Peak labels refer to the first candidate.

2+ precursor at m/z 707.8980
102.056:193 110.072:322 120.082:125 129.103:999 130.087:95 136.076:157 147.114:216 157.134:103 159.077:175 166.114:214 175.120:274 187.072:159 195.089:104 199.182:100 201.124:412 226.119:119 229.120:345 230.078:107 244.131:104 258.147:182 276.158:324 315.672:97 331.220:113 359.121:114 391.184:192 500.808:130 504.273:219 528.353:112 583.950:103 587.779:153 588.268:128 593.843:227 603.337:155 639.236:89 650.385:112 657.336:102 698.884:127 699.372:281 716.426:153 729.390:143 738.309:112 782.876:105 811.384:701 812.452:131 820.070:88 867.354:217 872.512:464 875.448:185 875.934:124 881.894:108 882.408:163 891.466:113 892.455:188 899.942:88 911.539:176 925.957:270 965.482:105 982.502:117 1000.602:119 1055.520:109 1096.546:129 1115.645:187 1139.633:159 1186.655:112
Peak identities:
ion	m/z
E immonium	102.056
y1-H2O	129.103
y1-NH3	130.087
y1	147.114
a2	201.124
b2	229.120
y2-H2O	258.147
y2	276.158
y3	391.184
y9²⁺	500.808
y4	504.273
y11²⁺	593.843
y5	603.337
y12²⁺	650.385
p-H2O²⁺	698.884
b7	699.372
y6	716.426
b8	812.452
y8	872.512
b9	911.539
y9	1000.602
y10	1115.645
b11	1139.633
y11	1186.655
ID: DLADKGVLVLDEK (0.99)
Precursor mass error: +7.0 ppm; Explained intensity: 48%; Cleavages seen: 11 of 12

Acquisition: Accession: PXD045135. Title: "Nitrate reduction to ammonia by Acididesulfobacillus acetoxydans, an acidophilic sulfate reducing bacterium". The sample is from Acididesulfobacillus acetoxydans. Sample conditions: strain: DSM 29876; material: cells; medium: anoxic basal medium with glycerol and yeast extract; time: mid-exponential phase; treatment: nitrate as electron acceptor (20 mM nitrate). Proteins were subjected to digestion with trypsin. Mass spectrometer Orbitrap Exploris 480, fragmentation HCD.